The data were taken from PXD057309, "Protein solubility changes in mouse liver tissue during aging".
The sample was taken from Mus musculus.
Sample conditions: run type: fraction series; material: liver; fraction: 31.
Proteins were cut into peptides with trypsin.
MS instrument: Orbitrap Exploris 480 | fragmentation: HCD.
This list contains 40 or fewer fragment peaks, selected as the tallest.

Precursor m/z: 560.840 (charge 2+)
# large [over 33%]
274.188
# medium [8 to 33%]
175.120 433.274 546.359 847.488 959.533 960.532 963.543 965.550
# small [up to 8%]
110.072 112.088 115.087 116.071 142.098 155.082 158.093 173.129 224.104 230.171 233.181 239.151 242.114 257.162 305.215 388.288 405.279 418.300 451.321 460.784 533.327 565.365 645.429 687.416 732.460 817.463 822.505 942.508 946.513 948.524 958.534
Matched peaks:
- 175.120: y1 +R
- 274.188: y2 +V
- 433.274: b1 +(tmtpro)-Q
- 546.359: b2 +L
- 645.429: b3 +V
- 732.460: b4 +S
- 847.488: b5 +D
- 158.093: y1-NH3
- 257.162: y2-NH3
- 405.279: a1
- 112.088: R-NH3 immonium
- 305.215: tag ion
Possible peptides:
#1 (tmtpro)-QLVSDVR | 99%
PTMs: a TMTpro tag on the N-terminus
Theoretical neutral mass: 1119.6573 Da
Explained intensity: 58%
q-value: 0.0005
From protein: Asialoglycoprotein receptor 1 (Asgr1, P34927)
Residues: 128-134
Species: Mus musculus
Observed mass: 1119.665 Da